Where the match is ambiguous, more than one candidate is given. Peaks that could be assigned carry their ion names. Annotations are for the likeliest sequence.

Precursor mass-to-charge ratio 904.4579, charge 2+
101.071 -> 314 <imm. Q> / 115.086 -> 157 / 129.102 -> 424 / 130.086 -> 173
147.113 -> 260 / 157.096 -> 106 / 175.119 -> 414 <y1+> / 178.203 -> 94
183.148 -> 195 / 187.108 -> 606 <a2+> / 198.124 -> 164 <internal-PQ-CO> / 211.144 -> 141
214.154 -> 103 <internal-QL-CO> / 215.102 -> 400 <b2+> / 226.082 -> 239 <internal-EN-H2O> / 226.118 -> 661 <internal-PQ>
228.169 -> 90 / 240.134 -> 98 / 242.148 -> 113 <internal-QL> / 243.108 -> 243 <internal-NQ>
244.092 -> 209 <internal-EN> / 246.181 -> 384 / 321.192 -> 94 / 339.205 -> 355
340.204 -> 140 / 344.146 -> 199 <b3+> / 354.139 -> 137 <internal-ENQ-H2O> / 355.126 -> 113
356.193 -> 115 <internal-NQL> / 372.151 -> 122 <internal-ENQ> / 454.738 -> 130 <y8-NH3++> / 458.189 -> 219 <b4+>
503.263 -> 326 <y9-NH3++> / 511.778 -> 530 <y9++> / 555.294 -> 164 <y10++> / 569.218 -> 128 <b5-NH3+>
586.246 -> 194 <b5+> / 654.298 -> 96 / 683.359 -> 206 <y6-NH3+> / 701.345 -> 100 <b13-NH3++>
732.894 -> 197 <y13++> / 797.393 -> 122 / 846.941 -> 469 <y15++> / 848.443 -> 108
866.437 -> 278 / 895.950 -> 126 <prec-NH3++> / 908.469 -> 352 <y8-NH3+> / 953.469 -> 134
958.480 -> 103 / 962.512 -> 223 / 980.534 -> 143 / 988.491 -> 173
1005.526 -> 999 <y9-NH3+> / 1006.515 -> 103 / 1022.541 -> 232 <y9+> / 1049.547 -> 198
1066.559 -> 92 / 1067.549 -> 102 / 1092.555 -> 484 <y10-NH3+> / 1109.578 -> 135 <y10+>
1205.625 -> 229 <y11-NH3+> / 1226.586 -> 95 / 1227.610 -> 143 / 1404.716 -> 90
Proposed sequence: DVENQLSPPQGPRSQR
Est. probability: 99%
Mods: none; Monoisotopic mass: 1806.8973 Da

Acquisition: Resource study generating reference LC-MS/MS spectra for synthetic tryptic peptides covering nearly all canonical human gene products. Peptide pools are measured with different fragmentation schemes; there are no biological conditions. Conditions of this sample: run type: standard. The technique used to fragment the peptides was HCD. Sample: chemically synthesised peptides.